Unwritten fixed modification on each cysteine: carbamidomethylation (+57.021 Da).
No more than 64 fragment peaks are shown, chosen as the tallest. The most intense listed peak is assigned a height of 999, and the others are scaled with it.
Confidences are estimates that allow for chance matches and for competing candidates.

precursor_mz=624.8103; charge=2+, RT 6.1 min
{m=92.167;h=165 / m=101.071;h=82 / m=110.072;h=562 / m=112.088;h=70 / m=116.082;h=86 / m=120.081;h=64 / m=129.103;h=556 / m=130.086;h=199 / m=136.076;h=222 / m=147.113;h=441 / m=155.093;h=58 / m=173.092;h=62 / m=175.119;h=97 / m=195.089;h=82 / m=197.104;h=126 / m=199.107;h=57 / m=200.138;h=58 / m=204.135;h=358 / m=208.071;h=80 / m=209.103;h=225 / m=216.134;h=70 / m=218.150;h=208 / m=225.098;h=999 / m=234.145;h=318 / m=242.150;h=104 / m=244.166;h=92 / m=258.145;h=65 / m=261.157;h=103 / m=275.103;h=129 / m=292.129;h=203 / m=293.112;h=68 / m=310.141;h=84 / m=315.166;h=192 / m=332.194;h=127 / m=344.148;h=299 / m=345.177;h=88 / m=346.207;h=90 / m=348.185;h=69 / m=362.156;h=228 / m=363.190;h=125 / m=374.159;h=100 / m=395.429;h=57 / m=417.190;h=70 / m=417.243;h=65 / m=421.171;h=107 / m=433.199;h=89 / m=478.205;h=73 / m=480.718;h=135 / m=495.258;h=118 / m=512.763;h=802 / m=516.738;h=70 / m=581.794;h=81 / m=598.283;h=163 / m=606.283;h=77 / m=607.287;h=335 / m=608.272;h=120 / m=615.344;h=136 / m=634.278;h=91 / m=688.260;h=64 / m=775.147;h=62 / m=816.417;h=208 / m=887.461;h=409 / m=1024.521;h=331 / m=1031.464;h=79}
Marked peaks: 147.11 [y1+] | 218.15 [y2+] | 346.21 [y4+] | 417.24 [y5+] | 615.34 [y7+] | 816.42 [y9+] | 887.46 [y10+] | 1024.52 [y11+] | 512.76 [y11++] | 225.10 [b2+] | 362.16 [b3+] | 433.20 [b4+] | 634.28 [b6+] | 480.72 [b10++] | 1031.46 [b11+] | 129.10 [y1-H2O+] | 130.09 [y1-NH3+] | 200.14 [y2-H2O+] | 344.15 [b3-H2O+] | 197.10 [a2+] | 173.09 [int TA] | 199.11 [int PT] | 209.10 [int HA] | 110.07 [immonium H]
Leading candidate: SHHANSPTAGAAK 0.99
Mods: none
Formula: C51H81N19O18
Mass error: +4.3 ppm
Matched intensity: 58%
Bond coverage: 9 of 12
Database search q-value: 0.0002
From protein: Microtubule-associated protein RP/EB family member 2 (Mapre2, Q8R001)
Taxon: Mus musculus

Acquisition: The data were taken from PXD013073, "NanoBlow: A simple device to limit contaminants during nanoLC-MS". Species sampled: Mus musculus. Conditions of this sample: material: brain tryptic digest; dose: 500 ng peptide injected. enzyme=trypsin. Fragmentation by HCD; spectra measured on Q Exactive.